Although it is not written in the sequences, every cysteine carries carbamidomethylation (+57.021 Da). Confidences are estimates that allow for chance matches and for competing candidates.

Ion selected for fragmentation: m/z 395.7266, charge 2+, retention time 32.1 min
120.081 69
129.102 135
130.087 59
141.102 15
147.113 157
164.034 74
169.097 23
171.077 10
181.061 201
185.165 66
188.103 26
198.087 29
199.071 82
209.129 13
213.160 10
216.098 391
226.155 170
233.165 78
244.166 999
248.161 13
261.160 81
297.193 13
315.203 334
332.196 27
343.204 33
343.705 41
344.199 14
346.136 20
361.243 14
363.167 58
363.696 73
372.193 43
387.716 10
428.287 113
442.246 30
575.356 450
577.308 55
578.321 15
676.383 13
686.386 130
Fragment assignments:
* 120.08 = Imm-F
* 129.10 = y1-H2O+
* 130.09 = y1-NH3+
* 141.10 = AP-CO internal
* 147.11 = y1+
* 169.10 = AP internal
* 188.10 = a2+
* 198.09 = b2-H2O+
* 199.07 = b2-NH3+
* 216.10 = b2+
* 226.16 = y2-H2O+
* 233.17 = FL-CO internal
* 244.17 = y2+
* 261.16 = FL internal
* 297.19 = y3-H2O+
* 315.20 = y3+
* 332.20 = FLA internal
* 346.14 = b3-NH3+
* 363.17 = b3+
* 428.29 = y4+
* 575.36 = y5+
* 686.39 = y6-NH3+
ID: SQFLAPK
Probability: 99%
Modifications: none
Elemental formula: C37H59N9O10
Calculated monoisotopic mass: 789.4385 Da
Mass error: +0.2 ppm
Explained intensity: 83%
Backbone bonds with an ion: 5 of 6
From protein: START domain-containing protein 10 (STARD10, Q9Y365)
Location: 204-210
Neutral mass: 789.439 Da
Order not fixed by the main ion series: S1-Q2

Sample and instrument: Species sampled: Homo sapiens. Peptides were fragmented with HCD.